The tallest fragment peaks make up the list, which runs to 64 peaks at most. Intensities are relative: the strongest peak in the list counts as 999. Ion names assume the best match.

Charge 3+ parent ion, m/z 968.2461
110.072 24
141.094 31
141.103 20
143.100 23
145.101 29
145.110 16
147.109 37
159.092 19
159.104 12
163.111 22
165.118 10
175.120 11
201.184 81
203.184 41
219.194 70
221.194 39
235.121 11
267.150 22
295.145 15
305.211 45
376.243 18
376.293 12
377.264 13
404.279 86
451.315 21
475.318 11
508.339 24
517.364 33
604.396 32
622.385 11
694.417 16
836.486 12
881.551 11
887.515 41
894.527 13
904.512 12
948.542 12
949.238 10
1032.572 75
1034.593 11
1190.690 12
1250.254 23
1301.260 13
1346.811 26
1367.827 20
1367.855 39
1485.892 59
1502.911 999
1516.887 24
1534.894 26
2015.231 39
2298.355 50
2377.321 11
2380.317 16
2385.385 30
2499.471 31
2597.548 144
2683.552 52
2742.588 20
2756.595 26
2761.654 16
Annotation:
451.315 y1
508.339 y2
694.417 y3
836.486 y5
1367.855 y7
2015.231 y10
2298.355 y13
2385.385 y14
404.279 b1
517.364 b2
604.396 b3
887.515 b6
1534.894 b9
1516.887 b9-H2O
159.092 Imm-W
305.211 cleaved tag
Interpretation: (itraq8)-VLSPADK(itraq8)TNVK(itraq8)AAWGK(itraq8) via the M+1 peak
Certainty: 70%
Alternative assignments: (itraq8)-VLSPADK(itraq8)TN(deam)VK(itraq8)AAWGK(itraq8), probability 20%
Either deamidation, or the instrument picked a heavier isotope.
Source protein: Hemoglobin subunit alpha (HBA1, P69905)
Precursor neutral mass: 2901.716 Da (M+1 peak)

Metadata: Sample species: Homo sapiens. Conditions of this sample: material: wound scraping; clinical group: neuropathic diabetic foot ulcer. The protein sample was treated with trypsin for digestion. Analysis was carried out on Q Exactive. Multiply charged fragments may be listed at their singly charged m/z, since the data were charge-deconvoluted.